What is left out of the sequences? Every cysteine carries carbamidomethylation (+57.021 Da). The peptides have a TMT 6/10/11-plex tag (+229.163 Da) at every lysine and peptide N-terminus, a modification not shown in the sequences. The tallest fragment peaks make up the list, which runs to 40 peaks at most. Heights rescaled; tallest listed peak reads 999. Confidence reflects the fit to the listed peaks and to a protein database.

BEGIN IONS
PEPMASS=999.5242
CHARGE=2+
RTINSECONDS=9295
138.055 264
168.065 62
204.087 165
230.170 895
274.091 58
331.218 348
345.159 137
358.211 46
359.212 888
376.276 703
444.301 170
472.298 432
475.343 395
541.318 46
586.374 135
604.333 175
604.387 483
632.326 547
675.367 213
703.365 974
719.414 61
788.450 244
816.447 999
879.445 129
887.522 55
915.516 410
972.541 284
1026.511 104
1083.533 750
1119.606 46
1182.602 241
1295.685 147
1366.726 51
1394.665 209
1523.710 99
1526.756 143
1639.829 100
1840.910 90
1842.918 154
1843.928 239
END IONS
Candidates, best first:
1. EICALVGFCDEVK: 0.99
Mods: only the fixed ones
Calculated mass: 1997.0368 Da
Precursor error: -1.5 ppm
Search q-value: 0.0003
Order not fixed by the main ion series: none
Ions assigned: intact tag at 230.170, a1 at 331.218, internal ICA at 345.159, b1 at 359.212, y1 at 376.276, a2 at 444.301, b2 at 472.298, y2 at 475.343, y3-H2O at 586.374, a3 at 604.333, y3 at 604.387, b3 at 632.326, a4 at 675.367, b4 at 703.365, y4 at 719.414, a5 at 788.450, b5 at 816.447, y5 at 879.445, a6 at 887.522, b6 at 915.516, b7 at 972.541, y6 at 1026.511, y7 at 1083.533, b8 at 1119.606, y8 at 1182.602, y9 at 1295.685, y10 at 1366.726, b10 at 1394.665, b11 at 1523.710, y11 at 1526.756, y12 at 1639.829

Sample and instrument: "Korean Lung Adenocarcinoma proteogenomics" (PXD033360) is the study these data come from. The sample was sourced from Homo sapiens. Experimental condition: material: lung tissue; clinical group: never-smoker lung adenocarcinoma without EGFR or ALK alteration; extract: tryptic peptides, high-pH reversed-phase fraction, global proteome; fraction: 12. Peptides were produced with trypsin as the protease. MS2 spectra: HCD, acquired on Q Exactive.